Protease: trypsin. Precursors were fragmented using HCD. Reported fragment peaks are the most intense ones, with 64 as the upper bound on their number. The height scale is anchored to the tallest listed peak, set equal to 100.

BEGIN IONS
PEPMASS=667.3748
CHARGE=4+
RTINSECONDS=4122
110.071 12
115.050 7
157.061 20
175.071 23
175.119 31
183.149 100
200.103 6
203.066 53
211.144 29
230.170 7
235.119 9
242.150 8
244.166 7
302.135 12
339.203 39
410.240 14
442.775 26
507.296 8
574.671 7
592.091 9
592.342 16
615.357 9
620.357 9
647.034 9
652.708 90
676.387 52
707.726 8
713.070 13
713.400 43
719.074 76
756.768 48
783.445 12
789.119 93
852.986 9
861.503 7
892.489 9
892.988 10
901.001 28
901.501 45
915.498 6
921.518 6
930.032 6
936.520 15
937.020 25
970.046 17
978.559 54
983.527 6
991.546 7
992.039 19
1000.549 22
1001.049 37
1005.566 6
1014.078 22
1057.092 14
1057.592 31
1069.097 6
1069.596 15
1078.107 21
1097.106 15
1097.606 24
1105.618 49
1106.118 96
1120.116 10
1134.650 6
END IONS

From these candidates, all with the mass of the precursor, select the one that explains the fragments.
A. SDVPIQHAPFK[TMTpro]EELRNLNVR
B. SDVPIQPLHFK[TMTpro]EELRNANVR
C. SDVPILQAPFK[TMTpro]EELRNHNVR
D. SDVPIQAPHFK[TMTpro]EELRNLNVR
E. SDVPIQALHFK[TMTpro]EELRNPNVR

SDVPIQAPHFK[TMTpro]EELRNLNVR, candidate D. Compare the matched b and y ions: 15 for A, 10 for B, 10 for C, 19 for D and 12 for E.

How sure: confident
Ions assigned: 183.149 (int(PI-CO)), 789.119 (y17 3+), 652.708 (y13 3+), 719.074 (y15 3+), 978.559 (y13 2+), 203.066 (b2), 676.387 (y14 3+), 756.768 (y16 3+), 339.203 (int(PIQ)), 175.119 (y1), 211.144 (int(PI)), 442.775 (y7 2+), 175.071 (a2), 1014.078 (y14 2+), 1078.107 (y15 2+), 970.046 (y13-NH3 2+), 592.342 (y17 4+ M+1), 1069.596 (y15-NH3 2+), 410.240 (int(PIQA)), 110.071 (Imm-H), 302.135 (b3), 852.986 (y11-NH3 2+), 592.091 (y17 4+), 235.119 (int(PH)), 615.357 (y5), 620.357 (y12 3+), 507.296 (y8 2+), 242.150 (int(IQ)), 861.503 (y11 2+), 574.671 (y11 3+), 1069.097 (y15-H2O 2+), 1005.566 (y14-NH3 2+), 930.032 (y12 2+), 200.103 (int(QA)), 1134.650 (y16 2+), 921.518 (y12-NH3 2+)